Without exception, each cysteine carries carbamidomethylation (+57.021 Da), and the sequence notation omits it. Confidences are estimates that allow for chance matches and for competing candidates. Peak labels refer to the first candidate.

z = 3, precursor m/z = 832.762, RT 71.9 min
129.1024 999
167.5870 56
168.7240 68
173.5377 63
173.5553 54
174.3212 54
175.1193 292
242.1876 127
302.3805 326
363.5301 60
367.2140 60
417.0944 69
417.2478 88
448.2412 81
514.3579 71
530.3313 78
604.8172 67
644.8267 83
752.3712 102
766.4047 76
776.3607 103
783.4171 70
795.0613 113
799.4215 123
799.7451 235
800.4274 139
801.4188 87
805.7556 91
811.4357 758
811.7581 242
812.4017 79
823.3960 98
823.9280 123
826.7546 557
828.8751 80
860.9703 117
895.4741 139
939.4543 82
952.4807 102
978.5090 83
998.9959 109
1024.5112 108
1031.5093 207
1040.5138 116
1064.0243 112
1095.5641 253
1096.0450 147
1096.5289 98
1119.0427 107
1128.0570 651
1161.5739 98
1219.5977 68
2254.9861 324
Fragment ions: {"175.1193": "y(1)+", "242.1876": "b(2)+", "417.2478": "y(3)+", "448.2412": "y(7)++", "530.3313": "y(4)+", "604.8172": "y(10)++", "644.8267": "b(11)++", "752.3712": "y(19)+++", "776.3607": "b(6)+", "801.4188": "b(14)++", "811.4357": "precursor-CH4SO+++", "826.7546": "precursor-H2O+++", "860.9703": "y(15)++", "895.4741": "y(7)+", "998.9959": "y(17)++", "1024.5112": "y(8)+", "1031.5093": "b(9)+", "1040.5138": "b(18)++", "1095.5641": "y(9)+", "1119.0427": "y(19)-H2O++", "1128.0570": "y(19)++", "1161.5739": "b(20)++"}
Likeliest peptide: LKEEM[Oxidation]EGVVKELAENNHILER (almost certain)
PTMs: oxidation on M5
Formula: C106H178N30O37S
Monoisotopic mass: 2495.2690 Da
Intensity explained: 50%
Cleavages seen: 11 of 20
From protein: Serine/threonine-protein kinase TBK1 (TBK1, Q9UHD2)
Taxon: Homo sapiens
Measured neutral mass: 2495.264 Da
Residues the ladder does not order: L1-K2, M5-E6, G7-V9, K10-E11, N15-H17, L19-E20

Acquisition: Organism(s): Homo sapiens. Experimental condition: material: cultured breast cancer cells. Cleaved with trypsin. MS2 fragmentation method: HCD.